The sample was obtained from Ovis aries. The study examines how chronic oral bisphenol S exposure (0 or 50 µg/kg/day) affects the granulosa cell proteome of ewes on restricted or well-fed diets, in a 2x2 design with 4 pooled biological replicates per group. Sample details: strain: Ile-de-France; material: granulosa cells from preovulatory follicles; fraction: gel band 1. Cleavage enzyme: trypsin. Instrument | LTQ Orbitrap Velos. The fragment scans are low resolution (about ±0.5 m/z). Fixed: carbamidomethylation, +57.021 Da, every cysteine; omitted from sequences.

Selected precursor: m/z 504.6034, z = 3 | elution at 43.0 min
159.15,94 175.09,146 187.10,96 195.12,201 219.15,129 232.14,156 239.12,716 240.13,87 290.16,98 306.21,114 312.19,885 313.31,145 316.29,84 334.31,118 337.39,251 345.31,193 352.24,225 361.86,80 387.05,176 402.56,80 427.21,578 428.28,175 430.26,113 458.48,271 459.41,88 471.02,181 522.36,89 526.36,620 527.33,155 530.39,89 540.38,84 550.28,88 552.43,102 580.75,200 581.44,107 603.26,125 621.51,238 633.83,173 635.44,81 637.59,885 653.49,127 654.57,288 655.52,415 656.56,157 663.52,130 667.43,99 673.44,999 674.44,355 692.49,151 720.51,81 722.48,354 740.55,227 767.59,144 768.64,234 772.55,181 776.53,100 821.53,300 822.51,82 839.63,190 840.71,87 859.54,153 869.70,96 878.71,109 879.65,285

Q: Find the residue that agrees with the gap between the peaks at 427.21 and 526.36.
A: For a gap of 99.15, the match is valine (V), with residue mass 99.07.

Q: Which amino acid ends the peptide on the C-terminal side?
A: Residue: arginine (R).

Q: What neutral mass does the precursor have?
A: The expression (m/z − 1.00728) × 3 evaluates to 1510.788 Da.

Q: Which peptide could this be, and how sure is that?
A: THLTSISVFVDHR
Certainty: very strong

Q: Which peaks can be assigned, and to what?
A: 175.09 (y1); 239.12 (b2); 312.19 (y2); 334.31 (b3-H2O); 352.24 (b3); 387.05 (y6++); 427.21 (y3); 428.28 (y3 13C); 430.26 (y7++); 522.36 (b5-H2O); 526.36 (y4); 527.33 (y4 13C); 530.39 (y9++); 540.38 (b5); 637.59 (y11++); 653.49 (b6); 673.44 (y5); 674.44 (y5 13C); 722.48 (b7-H2O); 740.55 (b7); 772.55 (y6); 839.63 (b8); 840.71 (b8 13C); 859.54 (y7)

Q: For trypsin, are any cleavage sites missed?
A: Zero missed sites.

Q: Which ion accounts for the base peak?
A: The ion y5 accounts for m/z 673.44: the last 5 residues (FVDHR), charge 1+.

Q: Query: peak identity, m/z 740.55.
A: You are looking at b7 at m/z 740.55, which corresponds to the first 7 residues (THLTSIS), charge 1+.